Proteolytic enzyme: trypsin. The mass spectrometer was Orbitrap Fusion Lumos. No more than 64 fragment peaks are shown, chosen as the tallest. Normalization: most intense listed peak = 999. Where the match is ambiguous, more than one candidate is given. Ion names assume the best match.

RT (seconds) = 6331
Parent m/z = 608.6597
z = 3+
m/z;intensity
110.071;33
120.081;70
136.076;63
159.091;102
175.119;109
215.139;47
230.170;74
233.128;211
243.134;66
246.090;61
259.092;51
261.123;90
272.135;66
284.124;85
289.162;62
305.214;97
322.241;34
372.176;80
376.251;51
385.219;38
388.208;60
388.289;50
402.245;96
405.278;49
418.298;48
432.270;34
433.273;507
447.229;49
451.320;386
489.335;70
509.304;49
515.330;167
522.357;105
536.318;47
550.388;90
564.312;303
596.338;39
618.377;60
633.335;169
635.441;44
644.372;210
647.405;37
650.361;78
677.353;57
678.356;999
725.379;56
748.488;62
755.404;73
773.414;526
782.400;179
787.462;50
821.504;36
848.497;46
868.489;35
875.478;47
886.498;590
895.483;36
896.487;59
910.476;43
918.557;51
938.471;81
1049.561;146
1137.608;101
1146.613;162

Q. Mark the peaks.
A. imm. Y = 136.076 | y1+ = 175.119 | int. IE-CO = 215.139 | int. PY-CO = 233.128 | int. IE = 243.134 | int. MN = 246.090 | int. EE = 259.092 | int. PY = 261.123 | y2-NH3+ = 272.135 | y2+ = 289.162 | whole tag = 305.214 | int. IEE = 372.176 | y3-NH3+ = 385.219 | y3+ = 402.245 | a1+ = 405.278 | b1+ = 433.273 | y4+ = 515.330 | a2+ = 536.318 | b2+ = 564.312 | y5+ = 644.372 | a3+ = 650.361 | b3+ = 678.356 | y6-H2O+ = 755.404 | y6+ = 773.414 | y7-H2O+ = 868.489 | y7+ = 886.498 | a5+ = 910.476 | b5+ = 938.471 | y8+ = 1049.561 | y9+ = 1146.613

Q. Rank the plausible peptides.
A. [+304.2071]-QMNPYIEEILNR - 0.99

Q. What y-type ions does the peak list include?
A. y1, y2, y3, y4, y5, y6, y7, y8 and y9.

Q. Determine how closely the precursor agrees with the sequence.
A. The mass error is 0.0 ppm, as the calculated m/z is 608.6597.